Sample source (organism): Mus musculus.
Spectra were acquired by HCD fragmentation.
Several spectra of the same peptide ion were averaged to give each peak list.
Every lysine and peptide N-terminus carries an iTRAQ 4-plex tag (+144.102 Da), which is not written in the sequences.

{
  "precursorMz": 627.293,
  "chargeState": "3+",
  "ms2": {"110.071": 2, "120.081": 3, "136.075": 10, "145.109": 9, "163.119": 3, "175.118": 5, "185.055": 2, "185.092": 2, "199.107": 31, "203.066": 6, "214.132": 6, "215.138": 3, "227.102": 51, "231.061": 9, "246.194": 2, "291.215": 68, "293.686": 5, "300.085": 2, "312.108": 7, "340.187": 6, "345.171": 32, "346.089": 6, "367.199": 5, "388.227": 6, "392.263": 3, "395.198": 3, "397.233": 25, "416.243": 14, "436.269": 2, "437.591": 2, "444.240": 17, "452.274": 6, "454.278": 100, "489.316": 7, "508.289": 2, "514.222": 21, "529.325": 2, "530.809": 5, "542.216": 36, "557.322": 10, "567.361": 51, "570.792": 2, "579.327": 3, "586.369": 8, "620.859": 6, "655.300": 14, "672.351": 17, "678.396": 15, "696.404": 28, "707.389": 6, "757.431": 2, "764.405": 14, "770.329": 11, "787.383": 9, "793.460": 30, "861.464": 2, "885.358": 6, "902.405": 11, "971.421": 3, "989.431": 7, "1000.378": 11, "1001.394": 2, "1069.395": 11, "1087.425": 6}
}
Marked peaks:
136.075,imm. Y
145.109,cleaved tag
185.055,int. DS-H2O
185.092,int. SP
199.107,int. PE-CO
203.066,int. DS
227.102,int. PE
231.061,int. DD
291.215,y1
312.108,b1
340.187,int. PEI
345.171,b2-H3PO4
346.089,int. DDD
388.227,y5-H2O(2+)
397.233,y5(2+)
436.269,y2-H2O
444.240,b3-H3PO4
454.278,y2
514.222,a3
542.216,b3
557.322,b4-H3PO4
567.361,y3
655.300,b4
672.351,b5-H3PO4
678.396,y4-H2O
696.404,y4
770.329,b5
787.383,b6-H3PO4
793.460,y5
885.358,b6
902.405,b7-H3PO4
989.431,b8-H3PO4
1000.378,b7
1001.394,b7 13C
1069.395,b8-H2O
Ranked matches:
1) S[Phospho]MVLDDDSPEIYK (prob. 0.99)
PTMs: phosphorylation on S1; Molecular formula: C73[13C]6H127N16[15N]2O30PS; Matched intensity: 84%; Cleavages seen: 11 of 12; Protein: Nexilin (Nexn, Q7TPW1); Location: 281-293; Species: Mus musculus; Stretches of unproven order: M2-V3